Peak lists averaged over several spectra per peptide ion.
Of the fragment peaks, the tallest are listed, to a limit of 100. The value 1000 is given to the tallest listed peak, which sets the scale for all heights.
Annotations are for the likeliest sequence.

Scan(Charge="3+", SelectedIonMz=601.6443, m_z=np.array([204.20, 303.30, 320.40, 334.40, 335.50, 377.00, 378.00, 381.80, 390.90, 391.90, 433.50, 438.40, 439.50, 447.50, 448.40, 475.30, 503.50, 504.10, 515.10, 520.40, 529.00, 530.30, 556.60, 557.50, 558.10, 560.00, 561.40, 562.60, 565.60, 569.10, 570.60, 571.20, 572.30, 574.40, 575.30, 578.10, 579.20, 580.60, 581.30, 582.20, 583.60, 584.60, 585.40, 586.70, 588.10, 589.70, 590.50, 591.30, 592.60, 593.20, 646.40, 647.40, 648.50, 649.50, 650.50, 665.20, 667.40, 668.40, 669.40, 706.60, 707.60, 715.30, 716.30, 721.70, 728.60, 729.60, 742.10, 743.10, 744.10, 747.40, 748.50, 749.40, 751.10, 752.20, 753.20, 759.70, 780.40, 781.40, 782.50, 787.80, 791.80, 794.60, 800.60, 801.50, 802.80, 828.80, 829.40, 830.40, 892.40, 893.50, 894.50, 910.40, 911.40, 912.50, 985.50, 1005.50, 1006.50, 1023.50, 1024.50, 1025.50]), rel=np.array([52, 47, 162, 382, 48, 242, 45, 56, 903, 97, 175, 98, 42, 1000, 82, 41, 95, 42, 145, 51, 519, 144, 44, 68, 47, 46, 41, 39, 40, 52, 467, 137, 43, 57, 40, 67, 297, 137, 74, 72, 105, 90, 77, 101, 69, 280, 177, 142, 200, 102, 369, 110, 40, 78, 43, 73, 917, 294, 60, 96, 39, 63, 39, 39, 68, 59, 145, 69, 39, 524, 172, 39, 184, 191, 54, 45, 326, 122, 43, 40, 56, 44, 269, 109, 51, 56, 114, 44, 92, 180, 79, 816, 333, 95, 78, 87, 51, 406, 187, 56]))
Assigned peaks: b7(2+) 447.50 | b5 667.40 | b6(2+) 390.90 | y9 910.40 | y8 747.40 | b8(2+) 529.00 | y10 1023.50 | b5(2+) 334.40 | y7 646.40 | y9 isotope 911.40 | b6 780.40 | b9(2+) 579.20 | b5 isotope 668.40 | b14(2+) 800.60 | y10 isotope 1024.50 | b13(2+) 751.10 | b7 893.50 | y8 isotope 748.50 | b13-H2O(2+) 742.10 | b4 530.30 | b6 isotope 781.40 | b15(2+) 829.40 | y7 isotope 647.40 | b12-H2O(2+) 706.60 | b7 isotope 894.50 | y2 204.20 | y3 303.30 | y5 475.30
Proposed peptide: Q[Gln->pyro-Glu]RFDHILYTGNTAVGK [99%]
PTMs: cyclisation to pyroglutamate on Q1; Formula: C81H123N23O24; Theoretical neutral mass: 1801.9111 Da; From protein: Aldehyde dehydrogenase family 3 member A2 (Aldh3a2, P30839); Residues: 176-191; Order taken from the database: Q1-D4, G10-N11, T12-A13

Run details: The sample was obtained from Rattus norvegicus. For these spectra the fragmentation method was CID. MS2 resolution: low (0.5 m/z tolerance).